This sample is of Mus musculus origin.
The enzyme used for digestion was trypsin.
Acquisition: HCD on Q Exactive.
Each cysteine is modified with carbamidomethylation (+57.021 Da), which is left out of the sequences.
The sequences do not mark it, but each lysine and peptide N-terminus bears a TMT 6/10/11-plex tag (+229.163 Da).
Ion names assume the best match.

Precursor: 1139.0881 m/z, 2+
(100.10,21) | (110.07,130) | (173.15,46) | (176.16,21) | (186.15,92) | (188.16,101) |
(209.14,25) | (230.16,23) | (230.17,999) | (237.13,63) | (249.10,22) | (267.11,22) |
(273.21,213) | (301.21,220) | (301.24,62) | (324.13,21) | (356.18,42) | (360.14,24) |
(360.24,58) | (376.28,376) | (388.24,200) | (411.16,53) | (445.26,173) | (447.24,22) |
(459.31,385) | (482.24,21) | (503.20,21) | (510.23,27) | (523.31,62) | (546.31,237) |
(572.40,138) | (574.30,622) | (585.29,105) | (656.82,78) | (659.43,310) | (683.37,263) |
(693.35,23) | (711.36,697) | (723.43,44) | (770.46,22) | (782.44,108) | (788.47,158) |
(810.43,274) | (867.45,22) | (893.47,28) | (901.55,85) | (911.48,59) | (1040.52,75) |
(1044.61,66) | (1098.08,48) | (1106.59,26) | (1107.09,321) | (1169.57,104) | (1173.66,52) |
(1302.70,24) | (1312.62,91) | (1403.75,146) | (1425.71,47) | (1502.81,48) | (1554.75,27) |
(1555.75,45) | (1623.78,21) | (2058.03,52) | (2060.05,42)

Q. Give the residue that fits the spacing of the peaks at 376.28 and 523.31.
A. Peak-to-peak difference 147.03; matches methionine (M) with oxidation, residue mass 147.04.

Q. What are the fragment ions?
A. y1+ at 376.28; y2+ at 523.31; y4+ at 723.43; b1+ at 301.21; b2+ at 388.24; b3+ at 445.26; b4+ at 574.30; b5+ at 711.36; b6+ at 810.43; b7+ at 911.48; b8+ at 1040.52; b9+ at 1169.57; b9++ at 585.29; b10+ at 1312.62; b10++ at 656.82; b11+ at 1425.71; b12+ at 1554.75; y2-CH4SO+ at 459.31; y3-CH4SO+ at 572.40; y4-CH4SO+ at 659.43; y5-CH4SO+ at 788.47; y6-CH4SO+ at 901.55; y7-CH4SO+ at 1044.61; y8-CH4SO+ at 1173.66; y9-CH4SO+ at 1302.70; y10-CH4SO+ at 1403.75; y11-CH4SO+ at 1502.81; b5-H2O+ at 693.35; b7-H2O+ at 893.47; b13-H2O+ at 1623.78; a1+ at 273.21; a2+ at 360.24; a4+ at 546.31; a5+ at 683.37; a6+ at 782.44; precursor-CH4SO++ at 1107.09; HV-CO internal at 209.14; HV internal at 237.13; EH-H2O internal at 249.10; EH internal at 267.11; GEH internal at 324.13; TEE internal at 360.14; SGEH internal at 411.16; TEEE(me) internal at 503.20; immonium H at 110.07; cleaved tag at 230.17; b12+ isotope at 1555.75

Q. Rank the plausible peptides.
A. ASGEHVTEEE(me)IESLM(ox)K - 90%